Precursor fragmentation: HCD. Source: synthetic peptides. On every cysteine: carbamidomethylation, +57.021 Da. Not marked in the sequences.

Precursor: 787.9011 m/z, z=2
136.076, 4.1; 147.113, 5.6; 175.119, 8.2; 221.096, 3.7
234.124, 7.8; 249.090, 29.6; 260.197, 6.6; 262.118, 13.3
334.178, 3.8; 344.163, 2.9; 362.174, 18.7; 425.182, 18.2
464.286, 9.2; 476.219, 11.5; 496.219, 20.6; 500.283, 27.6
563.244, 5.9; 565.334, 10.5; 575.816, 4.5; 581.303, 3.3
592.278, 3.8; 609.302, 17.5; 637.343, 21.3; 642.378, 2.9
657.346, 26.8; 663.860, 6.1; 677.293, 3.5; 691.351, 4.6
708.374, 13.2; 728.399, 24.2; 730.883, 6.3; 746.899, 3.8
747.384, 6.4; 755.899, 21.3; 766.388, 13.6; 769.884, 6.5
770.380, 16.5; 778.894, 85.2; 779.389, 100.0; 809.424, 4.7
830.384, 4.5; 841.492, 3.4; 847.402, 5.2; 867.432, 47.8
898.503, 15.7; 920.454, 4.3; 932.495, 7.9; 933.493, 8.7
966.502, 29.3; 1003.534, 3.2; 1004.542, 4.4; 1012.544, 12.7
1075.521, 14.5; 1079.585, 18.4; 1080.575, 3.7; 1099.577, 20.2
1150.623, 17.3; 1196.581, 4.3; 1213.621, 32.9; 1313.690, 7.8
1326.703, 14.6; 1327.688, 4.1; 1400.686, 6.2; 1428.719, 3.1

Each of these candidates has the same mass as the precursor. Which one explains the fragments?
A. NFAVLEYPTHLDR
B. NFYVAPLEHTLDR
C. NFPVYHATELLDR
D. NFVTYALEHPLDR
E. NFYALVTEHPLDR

E fits best. A count of matched b and y ions gives 6 for A, 10 for B, 6 for C, 11 for D and 20 for E.

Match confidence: very high
Peak identities:
| m/z | ion |
|---|---|
| 136.08 | immonium Y |
| 175.12 | y1 |
| 234.12 | a2 |
| 262.12 | b2 |
| 425.18 | b3 |
| 496.22 | b4 |
| 500.28 | y4 |
| 575.82 | y10++ |
| 592.28 | b5-NH3 |
| 609.30 | b5 |
| 637.34 | y5 |
| 657.35 | y11++ |
| 691.35 | b6-NH3 |
| 708.37 | b6 |
| 730.88 | y12++ |
| 766.39 | y6 |
| 778.89 | prec-H2O++ |
| 779.39 | prec-NH3++ |
| 809.42 | b7 |
| 867.43 | y7 |
| 920.45 | b8-H2O |
| 966.50 | y8 |
| 1075.52 | b9 |
| 1079.59 | y9 |
| 1150.62 | y10 |
| 1313.69 | y11 |
| 1400.69 | b12 |